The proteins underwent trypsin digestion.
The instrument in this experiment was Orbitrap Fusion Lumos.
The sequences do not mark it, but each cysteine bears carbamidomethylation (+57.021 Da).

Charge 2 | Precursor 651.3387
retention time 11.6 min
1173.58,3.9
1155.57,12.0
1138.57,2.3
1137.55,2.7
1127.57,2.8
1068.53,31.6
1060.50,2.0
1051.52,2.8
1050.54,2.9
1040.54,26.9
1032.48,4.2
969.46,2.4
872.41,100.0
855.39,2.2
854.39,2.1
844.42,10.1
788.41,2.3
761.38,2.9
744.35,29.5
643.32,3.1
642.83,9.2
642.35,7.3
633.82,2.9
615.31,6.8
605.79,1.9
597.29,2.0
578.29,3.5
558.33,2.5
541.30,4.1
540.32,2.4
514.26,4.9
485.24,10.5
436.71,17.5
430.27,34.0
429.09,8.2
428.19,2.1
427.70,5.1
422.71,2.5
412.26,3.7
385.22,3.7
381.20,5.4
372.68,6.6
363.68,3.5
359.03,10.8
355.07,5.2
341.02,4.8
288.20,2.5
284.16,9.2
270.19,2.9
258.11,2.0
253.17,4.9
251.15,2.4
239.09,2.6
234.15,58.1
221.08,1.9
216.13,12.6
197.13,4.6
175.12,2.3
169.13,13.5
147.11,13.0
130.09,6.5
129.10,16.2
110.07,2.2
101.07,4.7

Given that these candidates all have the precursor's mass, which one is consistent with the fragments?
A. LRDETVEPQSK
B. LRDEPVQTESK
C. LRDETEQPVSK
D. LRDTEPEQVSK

Best fit: C
b and y ions with a match: 11 for A, 10 for B, 19 for C and 11 for D.

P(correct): 99%
Interpreted peaks:
101.07  imm(Q)
129.10  y1-H2O
130.09  y1-NH3
147.11  y1
169.13  internal PV-CO
197.13  internal PV
216.13  y2-H2O
234.15  y2
253.17  b2-NH3
258.11  internal EQ
270.19  b2
284.16  internal PVS
363.68  b6-H2O^2
372.68  b6^2
385.22  b3
412.26  y4-H2O
427.70  b7-H2O^2
428.19  b7-NH3^2
430.27  y4
436.71  b7^2
485.24  b8^2
514.26  b4
540.32  y5-H2O
541.30  y5-NH3
558.33  y5
578.29  b10^2
597.29  b5-H2O
615.31  b5
642.83  parent-NH3^2
744.35  b6
788.41  y7
844.42  a7
854.39  b7-H2O
855.39  b7-NH3
872.41  b7
969.46  b8
1032.48  y9
1040.54  a9
1068.53  b9
1127.57  a10
1137.55  b10-H2O
1155.57  b10